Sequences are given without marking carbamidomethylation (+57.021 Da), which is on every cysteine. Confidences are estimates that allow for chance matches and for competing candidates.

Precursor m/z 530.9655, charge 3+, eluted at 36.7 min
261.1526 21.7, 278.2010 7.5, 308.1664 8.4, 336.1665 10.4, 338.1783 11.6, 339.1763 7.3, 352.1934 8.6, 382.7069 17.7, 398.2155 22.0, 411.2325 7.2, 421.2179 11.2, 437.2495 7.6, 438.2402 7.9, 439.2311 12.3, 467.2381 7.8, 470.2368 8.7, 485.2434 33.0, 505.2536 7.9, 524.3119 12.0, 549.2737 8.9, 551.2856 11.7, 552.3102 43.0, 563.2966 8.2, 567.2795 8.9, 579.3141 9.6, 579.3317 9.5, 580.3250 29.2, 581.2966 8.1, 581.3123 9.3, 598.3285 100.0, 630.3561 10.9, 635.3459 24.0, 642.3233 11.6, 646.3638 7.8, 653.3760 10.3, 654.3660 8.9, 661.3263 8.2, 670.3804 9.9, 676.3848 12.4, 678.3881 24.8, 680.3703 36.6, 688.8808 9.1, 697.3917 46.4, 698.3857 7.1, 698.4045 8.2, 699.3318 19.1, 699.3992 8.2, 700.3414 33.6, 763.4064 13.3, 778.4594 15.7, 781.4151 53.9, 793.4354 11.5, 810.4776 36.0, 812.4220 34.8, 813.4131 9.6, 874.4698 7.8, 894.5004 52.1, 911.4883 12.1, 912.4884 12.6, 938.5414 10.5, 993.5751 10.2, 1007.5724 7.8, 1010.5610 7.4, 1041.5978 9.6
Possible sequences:
* TLSHITQLVLSHNK, 0.99
Mods: none
Mass error: -9.0 ppm
Matched intensity: 58%
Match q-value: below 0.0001
Source protein: Ras suppressor protein 1 (RSU1, Q15404)
Residues: 38-51
Measured neutral mass: 1589.875 Da
Termini: one end was not made by the enzyme
Order not shown by the fragments: T1-L2, S3-H4, N13-K14
Ions assigned: 261.1526 = y2 | 338.1783 = int. LSH | 352.1934 = int. HIT | 398.2155 = y3 | 411.2325 = a4 | 421.2179 = b4-H2O | 437.2495 = int. VLSH | 439.2311 = b4 | 467.2381 = y4-H2O | 485.2434 = y4 | 524.3119 = a5 | 552.3102 = b5 | 580.3250 = y5-H2O | 581.2966 = y5-NH3 | 598.3285 = y5 | 635.3459 = b6-H2O | 680.3703 = y6-NH3 | 688.8808 = y12²⁺ | 697.3917 = y6 | 763.4064 = b7-H2O | 781.4151 = b7 | 810.4776 = y7 | 894.5004 = b8 | 938.5414 = y8 | 993.5751 = b9

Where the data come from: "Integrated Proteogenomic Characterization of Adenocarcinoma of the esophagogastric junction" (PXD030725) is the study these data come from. Species sampled: Homo sapiens. Proteomic and phosphoproteomic profiling of esophagogastric junction adenocarcinoma tumors and paired normal adjacent tissues from patients. The design supports tumor versus normal adjacent tissue comparisons and comparison of proteomic subtypes among tumors. Recorded for this sample: material: esophagogastric junction tissue. Enzymatic digestion was performed using trypsin. Recorded on autoflex.